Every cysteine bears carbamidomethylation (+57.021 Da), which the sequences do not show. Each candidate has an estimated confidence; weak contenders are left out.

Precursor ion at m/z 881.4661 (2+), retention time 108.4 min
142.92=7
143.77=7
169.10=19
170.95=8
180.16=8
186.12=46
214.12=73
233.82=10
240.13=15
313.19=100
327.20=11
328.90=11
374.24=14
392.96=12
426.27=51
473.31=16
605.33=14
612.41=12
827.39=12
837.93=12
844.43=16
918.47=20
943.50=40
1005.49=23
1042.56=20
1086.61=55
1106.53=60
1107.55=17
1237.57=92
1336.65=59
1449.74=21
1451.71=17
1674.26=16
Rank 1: NVVLVMTSNAGALETSR (prob. 99%)
PTMs: none
Formula: C73H128N22O26S
Monoisotopic mass: 1760.9091 Da
Intensity explained: 61%
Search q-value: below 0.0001
Organism: Bdellovibrio bacteriovorus
Neutral mass: 1760.918 Da
Order taken from the database: N1-V2, N9-A12, L13-R17
Peaks accounted for: 186.12 is a2, 214.12 is b2, 313.19 is b3, 426.27 is b4, 605.33 is y5, 918.47 is y9, 1005.49 is y10, 1106.53 is y11, 1237.57 is y12, 1336.65 is y13, 1449.74 is y14

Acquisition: Sample conditions: organism: Bdellovibrio bacteriovorus; material: cells; extract: whole cell extract; method: Q Exactive, HCD, 120 min gradient. The digest was prepared with trypsin. The experiment used HCD for fragmentation.